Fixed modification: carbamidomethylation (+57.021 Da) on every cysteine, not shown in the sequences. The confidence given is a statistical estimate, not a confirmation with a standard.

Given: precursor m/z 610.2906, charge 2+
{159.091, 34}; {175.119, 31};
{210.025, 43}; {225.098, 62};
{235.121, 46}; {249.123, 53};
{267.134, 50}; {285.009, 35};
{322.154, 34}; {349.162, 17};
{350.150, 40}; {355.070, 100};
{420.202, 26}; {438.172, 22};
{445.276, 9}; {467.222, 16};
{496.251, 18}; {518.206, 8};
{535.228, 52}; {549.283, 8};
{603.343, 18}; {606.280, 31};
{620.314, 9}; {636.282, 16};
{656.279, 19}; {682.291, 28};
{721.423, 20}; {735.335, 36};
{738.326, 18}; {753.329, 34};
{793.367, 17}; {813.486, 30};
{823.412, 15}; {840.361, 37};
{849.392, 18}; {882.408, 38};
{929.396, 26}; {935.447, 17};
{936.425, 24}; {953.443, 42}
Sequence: LSPHNADFAFT, near certain
Precursor mass error: -0.2 ppm | Share of listed intensity explained: 34% | Bond coverage: 5 of 10 | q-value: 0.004 | Protein match: Alpha-1-antitrypsin homolog (LOC106608112, A0A1S3SAE4) | Residues the ladder does not order: L1-N5, F10-T11
Peaks accounted for:
mz,ion
249.12,y2-H2O
267.13,y2
349.16,internal PHN
438.17,internal HNAD
467.22,y4-H2O
535.23,internal PHNAD
549.28,b5
620.31,b6
682.29,internal PHNADF
735.34,b7
882.41,b8
935.45,b9-H2O
936.43,b9-NH3
953.44,b9

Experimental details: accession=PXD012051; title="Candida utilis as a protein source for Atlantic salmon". Organism(s): Salmo salar. Sample details: material: blood plasma. enzyme=trypsin. MS instrument: Q Exactive.